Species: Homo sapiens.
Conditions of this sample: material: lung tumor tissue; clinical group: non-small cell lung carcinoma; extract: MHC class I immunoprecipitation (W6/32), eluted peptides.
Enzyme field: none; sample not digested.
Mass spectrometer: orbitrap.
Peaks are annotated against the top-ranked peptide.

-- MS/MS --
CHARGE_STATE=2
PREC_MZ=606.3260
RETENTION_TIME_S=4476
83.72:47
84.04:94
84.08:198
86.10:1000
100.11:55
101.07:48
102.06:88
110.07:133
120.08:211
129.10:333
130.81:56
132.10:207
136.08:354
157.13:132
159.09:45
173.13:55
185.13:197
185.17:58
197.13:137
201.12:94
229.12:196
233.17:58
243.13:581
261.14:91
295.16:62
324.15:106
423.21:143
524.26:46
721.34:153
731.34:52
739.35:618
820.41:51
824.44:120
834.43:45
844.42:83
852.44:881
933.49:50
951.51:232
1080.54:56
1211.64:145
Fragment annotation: {"y1 +L": 132.10, "y2 +E": 261.14, "b2 +WH": 324.15, "b3 +V": 423.21, "b4 +T": 524.26, "b6 +SQ": 739.35, "b7 +I": 852.44, "b8 +V": 951.51, "b9 +E": 1080.54, "y2-H2O": 243.13, "b6-H2O": 721.34, "b7-H2O": 834.43, "b8-H2O": 933.49, "a7": 824.44, "parent": 1211.64, "internal-VT-CO": 173.13, "internal-VT": 201.12, "internal-VE": 229.12, "immonium E-H2O": 84.04, "immonium L/I": 86.10, "immonium Q": 101.07, "immonium E": 102.06, "immonium H": 110.07, "immonium W": 159.09}
Best match: WHVTSQIVEL
Assignment confidence: confident, 98%
Competing matches: none in contention
Elemental formula: C56H86N14O16
Theoretical neutral mass: 1210.6346 Da
Precursor mass error: +2.3 ppm
Explained intensity: 71%
Backbone bonds with an ion: 7 of 9
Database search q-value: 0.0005
From protein: Nck-associated protein 1-like (NCKAP1L, P55160)
Protein positions: 858-867
Stretches of unproven order: W1-H2, S5-Q6